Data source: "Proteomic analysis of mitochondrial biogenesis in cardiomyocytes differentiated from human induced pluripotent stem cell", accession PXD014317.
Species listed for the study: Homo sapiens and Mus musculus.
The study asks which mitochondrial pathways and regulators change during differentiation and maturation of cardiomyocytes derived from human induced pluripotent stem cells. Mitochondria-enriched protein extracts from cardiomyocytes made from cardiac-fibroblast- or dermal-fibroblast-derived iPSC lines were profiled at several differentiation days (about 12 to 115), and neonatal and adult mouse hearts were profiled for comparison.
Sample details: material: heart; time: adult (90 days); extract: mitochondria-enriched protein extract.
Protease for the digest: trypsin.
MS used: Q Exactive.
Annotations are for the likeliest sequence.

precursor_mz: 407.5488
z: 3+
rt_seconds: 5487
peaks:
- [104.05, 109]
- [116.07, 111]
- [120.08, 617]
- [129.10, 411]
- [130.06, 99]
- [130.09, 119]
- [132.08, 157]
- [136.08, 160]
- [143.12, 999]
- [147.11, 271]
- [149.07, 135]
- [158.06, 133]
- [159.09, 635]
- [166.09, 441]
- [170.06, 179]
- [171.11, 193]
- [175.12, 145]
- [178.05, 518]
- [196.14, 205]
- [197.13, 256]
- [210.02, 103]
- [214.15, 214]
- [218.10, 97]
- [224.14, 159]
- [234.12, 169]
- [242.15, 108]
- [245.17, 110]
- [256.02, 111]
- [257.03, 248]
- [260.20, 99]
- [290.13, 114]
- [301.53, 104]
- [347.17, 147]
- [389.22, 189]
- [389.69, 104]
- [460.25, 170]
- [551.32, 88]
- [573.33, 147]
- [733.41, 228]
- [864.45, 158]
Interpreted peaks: imm. M 104.05 | y1-H2O+ 129.10 | y1-NH3+ 130.09 | a2+ 143.12 | y1+ 147.11 | imm. W 159.09 | b2+ 171.11 | y4++ 245.17 | y2+ 260.20 | y6+ 733.41 | y7+ 864.45
Shortlist:
- AVWMEDTKLK (confident, 99%)
Modified residues: none
Elemental formula: C55H89N13O16S
Theoretical neutral mass: 1219.6271 Da
Mass error: -2.1 ppm
Share of listed intensity explained: 38%
Bond coverage: 6 of 9
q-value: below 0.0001
Neutral mass: 1219.625 Da
Order taken from the database: A1-V2, E5-D6, T7-K8